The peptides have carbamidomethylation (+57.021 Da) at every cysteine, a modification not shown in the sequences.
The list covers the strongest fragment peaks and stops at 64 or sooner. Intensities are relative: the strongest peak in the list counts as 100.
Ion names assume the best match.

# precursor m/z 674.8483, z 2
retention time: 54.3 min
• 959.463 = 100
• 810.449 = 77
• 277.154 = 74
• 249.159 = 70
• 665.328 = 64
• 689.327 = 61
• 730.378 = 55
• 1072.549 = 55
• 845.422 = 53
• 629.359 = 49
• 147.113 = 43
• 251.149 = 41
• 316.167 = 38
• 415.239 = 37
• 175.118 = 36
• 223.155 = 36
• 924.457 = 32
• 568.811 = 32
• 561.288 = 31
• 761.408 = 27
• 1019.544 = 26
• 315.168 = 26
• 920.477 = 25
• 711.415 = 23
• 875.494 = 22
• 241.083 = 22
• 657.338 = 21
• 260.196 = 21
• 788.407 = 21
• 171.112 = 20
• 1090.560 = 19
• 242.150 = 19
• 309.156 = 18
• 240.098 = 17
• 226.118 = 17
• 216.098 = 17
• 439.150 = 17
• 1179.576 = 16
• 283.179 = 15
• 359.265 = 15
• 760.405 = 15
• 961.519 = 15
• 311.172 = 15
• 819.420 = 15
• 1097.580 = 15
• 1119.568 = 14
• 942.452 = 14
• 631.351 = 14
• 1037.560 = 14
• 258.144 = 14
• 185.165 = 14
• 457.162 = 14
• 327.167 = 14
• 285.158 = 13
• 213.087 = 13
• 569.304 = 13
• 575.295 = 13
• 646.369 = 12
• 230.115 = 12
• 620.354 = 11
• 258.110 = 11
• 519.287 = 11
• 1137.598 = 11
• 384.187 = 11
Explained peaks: [(175.118, "y1+"), (575.295, "y5+"), (689.327, "y6+"), (788.407, "y7+"), (845.422, "y8+"), (959.463, "y9+"), (1072.549, "y10+"), (277.154, "b2+"), (942.452, "b9-NH3+"), (249.159, "a2+"), (285.158, "int(ING)")]
Call: YLINGVNANNTR - very strong
PTMs: none; Monoisotopic mass: 1347.6895 Da; Intensity explained: 30%; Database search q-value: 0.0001; Source protein: Structural maintenance of chromosomes protein (Smc2, A0A9J7JAN7); Measured neutral mass: 1347.682 Da; Stretches of unproven order: Y1-L2, A8-T11

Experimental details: Sample species: Cricetulus griseus. Conditions of this sample: strain: CHO-K1 (monoclonal antibody producing); material: cells; medium: SFM-II; treatment: temperature shift to 31 °C. Proteins were proteolysed with trypsin. Instrument: Orbitrap Eclipse; fragmentation: HCD.